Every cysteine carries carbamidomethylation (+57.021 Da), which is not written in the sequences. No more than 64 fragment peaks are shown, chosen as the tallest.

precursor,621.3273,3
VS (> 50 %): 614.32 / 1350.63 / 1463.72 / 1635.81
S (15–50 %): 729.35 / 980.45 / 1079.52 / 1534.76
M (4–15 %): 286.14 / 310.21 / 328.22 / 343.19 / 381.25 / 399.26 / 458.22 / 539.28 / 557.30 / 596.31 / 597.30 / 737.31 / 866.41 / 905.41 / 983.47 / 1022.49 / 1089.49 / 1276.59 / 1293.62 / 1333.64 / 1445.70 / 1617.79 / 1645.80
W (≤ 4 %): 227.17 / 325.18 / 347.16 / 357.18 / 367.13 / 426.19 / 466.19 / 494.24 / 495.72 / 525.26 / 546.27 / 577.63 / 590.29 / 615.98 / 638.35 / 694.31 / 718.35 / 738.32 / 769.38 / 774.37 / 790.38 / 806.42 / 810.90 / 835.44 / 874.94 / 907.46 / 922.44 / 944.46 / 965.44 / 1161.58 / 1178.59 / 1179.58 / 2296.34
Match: LITAIGDVVNHDPAVGDR, 99%
Modified residues: none | Chemical formula: C80H132N24O27 | Calculated monoisotopic mass: 1860.9694 Da | Precursor mass error: -5.0 ppm | Backbone bonds with an ion: 13 of 17 | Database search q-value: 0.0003 | Protein: Glycogen phosphorylase, muscle form (Pygm, Q9WUB3) | Observed mass: 1860.960 Da
Peaks accounted for:
- 347.16: y3
- 614.32: y6
- 729.35: y7
- 866.41: y8
- 980.45: y9
- 1079.52: y10
- 1178.59: y11
- 1293.62: y12
- 1350.63: y13
- 1463.72: y14
- 1534.76: y15
- 1635.81: y16
- 874.94: y17^2
- 227.17: b2
- 328.22: b3
- 399.26: b4
- 596.31: y6-H2O
- 597.30: y6-NH3
- 1161.58: y11-NH3
- 1276.59: y12-NH3
- 1333.64: y13-NH3
- 1445.70: y14-H2O
- 1617.79: y16-H2O
- 310.21: b3-H2O
- 381.25: b4-H2O
- 835.44: b17-H2O^2
- 286.14: internal IGD
- 325.18: internal PAVG
- 357.18: internal AIGD

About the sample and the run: Sampled organism(s): Mus musculus. Recorded for this sample: material: sperm from caudal epididymis; time: 8 weeks old; multiplexed genotypes: Tmem232 knockout and wild type. Digestion: trypsin. The experiment used timsTOF Pro as its mass spectrometer. Peaks come from MaxQuant's processed lists, in which most multiply charged fragments are given as 1+.